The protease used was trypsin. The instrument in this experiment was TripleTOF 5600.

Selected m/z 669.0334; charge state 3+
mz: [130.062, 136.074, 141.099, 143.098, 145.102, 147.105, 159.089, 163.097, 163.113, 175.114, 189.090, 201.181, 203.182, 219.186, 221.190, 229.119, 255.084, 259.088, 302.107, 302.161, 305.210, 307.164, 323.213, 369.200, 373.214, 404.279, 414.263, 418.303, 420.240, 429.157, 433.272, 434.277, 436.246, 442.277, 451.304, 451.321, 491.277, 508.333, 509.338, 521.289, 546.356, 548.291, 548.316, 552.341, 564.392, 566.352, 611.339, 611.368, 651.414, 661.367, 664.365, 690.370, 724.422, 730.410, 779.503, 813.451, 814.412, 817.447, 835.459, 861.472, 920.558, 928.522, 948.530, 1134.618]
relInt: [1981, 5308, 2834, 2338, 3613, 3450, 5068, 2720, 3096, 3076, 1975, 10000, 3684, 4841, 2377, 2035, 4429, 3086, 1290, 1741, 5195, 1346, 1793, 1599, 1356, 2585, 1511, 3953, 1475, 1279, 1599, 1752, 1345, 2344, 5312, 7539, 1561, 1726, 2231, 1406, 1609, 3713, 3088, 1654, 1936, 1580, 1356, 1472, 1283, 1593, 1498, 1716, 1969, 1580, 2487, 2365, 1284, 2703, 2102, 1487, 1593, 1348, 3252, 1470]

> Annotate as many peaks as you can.
y1: 451.321
y2: 611.339
y3: 724.422
y4(2+): 436.246
b1: 433.272
b2: 548.291
b5: 835.459
b6: 948.530
b7: 1134.618
y8-NH3(2+): 664.365
b4-H2O: 730.410
b5-H2O: 817.447
Imm-W: 159.089
whole tag: 305.210

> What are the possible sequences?
[+304.2054]-QDISSLWFLC[+57.0215]K[+304.2054], probability 99%

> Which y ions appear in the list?
y1, y2, y3 and y4.